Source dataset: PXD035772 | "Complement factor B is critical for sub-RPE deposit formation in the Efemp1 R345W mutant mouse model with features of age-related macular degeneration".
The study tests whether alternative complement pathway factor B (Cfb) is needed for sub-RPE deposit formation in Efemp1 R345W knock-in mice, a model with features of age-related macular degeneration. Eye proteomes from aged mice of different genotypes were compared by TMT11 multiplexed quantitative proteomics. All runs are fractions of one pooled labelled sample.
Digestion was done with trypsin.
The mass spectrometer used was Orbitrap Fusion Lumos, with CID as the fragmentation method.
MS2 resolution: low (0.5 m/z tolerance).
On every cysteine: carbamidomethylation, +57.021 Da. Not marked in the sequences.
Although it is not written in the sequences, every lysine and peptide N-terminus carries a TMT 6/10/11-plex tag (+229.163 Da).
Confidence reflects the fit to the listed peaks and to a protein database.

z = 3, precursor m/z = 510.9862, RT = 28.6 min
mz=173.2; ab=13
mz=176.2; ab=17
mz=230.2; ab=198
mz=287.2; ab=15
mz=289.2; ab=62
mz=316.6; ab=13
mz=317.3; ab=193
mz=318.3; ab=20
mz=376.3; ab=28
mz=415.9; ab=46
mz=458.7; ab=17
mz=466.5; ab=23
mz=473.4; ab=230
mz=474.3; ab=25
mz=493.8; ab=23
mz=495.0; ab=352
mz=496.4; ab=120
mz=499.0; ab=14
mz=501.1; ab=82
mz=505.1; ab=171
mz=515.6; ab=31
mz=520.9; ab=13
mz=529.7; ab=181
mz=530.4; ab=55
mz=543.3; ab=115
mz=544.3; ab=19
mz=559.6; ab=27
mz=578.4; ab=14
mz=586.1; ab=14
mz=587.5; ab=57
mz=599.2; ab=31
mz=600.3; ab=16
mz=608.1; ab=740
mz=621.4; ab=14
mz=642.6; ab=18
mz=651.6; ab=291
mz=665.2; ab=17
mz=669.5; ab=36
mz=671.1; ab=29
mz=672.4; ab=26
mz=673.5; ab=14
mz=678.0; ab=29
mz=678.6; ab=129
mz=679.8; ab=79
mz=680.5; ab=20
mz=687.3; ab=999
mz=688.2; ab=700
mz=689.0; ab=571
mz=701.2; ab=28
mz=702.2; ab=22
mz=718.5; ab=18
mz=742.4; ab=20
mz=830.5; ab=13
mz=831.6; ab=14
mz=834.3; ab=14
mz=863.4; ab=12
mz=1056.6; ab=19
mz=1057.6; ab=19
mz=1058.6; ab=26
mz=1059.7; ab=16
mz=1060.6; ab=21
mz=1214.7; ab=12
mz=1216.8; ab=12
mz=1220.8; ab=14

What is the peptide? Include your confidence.
SPEGTKPK
Confidence in the match: near certain, 99%
Next best: -

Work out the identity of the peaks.
289.2 a_1, 317.3 b_1, 376.3 y_1, 415.9 y_3 2+, 466.5 y_4 2+, 473.4 y_2, 474.3 y_2 isotope, 495.0 y_5 2+, 505.1 parent-H2O 3+, 529.7 b_6 2+, 543.3 b_3, 544.3 b_3 isotope, 559.6 y_6 2+, 608.1 y_7 2+, 1058.6 b_6, 1059.7 b_6 isotope

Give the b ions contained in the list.
b1, b3 and b6.

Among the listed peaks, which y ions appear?
y1, y2, y3, y4, y5, y6 and y7.

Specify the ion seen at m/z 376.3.
m/z 376.3 is due to y_1, that is, the last residue (K), charge 1+.